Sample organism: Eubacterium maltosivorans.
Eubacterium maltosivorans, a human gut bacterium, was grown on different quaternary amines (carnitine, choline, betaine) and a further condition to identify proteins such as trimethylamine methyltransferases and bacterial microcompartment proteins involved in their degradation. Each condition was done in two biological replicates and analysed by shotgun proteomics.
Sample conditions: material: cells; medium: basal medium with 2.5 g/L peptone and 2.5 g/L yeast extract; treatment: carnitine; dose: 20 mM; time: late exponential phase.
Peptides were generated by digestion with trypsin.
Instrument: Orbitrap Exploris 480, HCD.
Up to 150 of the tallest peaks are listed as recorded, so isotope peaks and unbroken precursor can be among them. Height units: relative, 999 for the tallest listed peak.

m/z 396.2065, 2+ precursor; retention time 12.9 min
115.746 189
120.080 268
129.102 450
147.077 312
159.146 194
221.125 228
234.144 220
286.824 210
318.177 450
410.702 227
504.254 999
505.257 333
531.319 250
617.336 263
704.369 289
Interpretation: SSIWGNK
Match confidence: confident, 99%
PTMs: none; Elemental formula: C35H54N10O11; Share of listed intensity explained: 63%; Bond coverage: 4 of 6; Protein's organism: Eubacterium maltosivorans; Neutral mass: 790.398 Da
Interpreted peaks:
  129.102 y1-H2O
  147.077 a2
  318.177 y3
  504.254 y4
  505.257 y4 13C
  617.336 y5
  704.369 y6